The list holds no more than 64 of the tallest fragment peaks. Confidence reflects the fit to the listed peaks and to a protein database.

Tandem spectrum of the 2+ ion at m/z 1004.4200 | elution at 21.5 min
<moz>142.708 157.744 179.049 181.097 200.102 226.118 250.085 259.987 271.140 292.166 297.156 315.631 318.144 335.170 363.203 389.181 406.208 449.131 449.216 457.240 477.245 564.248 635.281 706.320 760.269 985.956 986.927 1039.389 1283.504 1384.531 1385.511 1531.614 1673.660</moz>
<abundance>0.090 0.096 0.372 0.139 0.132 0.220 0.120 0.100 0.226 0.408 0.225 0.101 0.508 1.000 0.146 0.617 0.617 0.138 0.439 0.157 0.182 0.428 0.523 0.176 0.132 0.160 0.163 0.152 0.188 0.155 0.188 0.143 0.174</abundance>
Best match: [Carbamyl]-YKAAFTEC[Carbamidomethyl]C[Carbamidomethyl]QAADKAAC[Carbamidomethyl], probability 0.98
Mods: carbamylation on the N-terminus, carbamidomethylation on C8, carbamidomethylation on C9 and carbamidomethylation on C17
Molecular formula: C82H126N24O29S3
Mass error: -1.5 ppm
Matched intensity: 67%
Protein's organism: Homo sapiens
Assignments: y1 = 179.05; y2 = 250.09; y4 = 449.22; y5 = 564.25; y6 = 635.28; y7 = 706.32; y12 = 1384.53; y13 = 1531.61; y15 = 1673.66; b2 = 335.17; b3 = 406.21; b4 = 477.25; b2-NH3 = 318.14; b3-NH3 = 389.18; internal-QA = 200.10; internal-QAA = 271.14

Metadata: Organism(s): Homo sapiens. Experimental condition: material: lung tissue; clinical group: lung squamous cell carcinoma tumor; method: label-free LC-MS/MS, Q Exactive, basic reversed-phase fractionation; fraction: bRPLC fraction 07. Acquired with HCD fragmentation.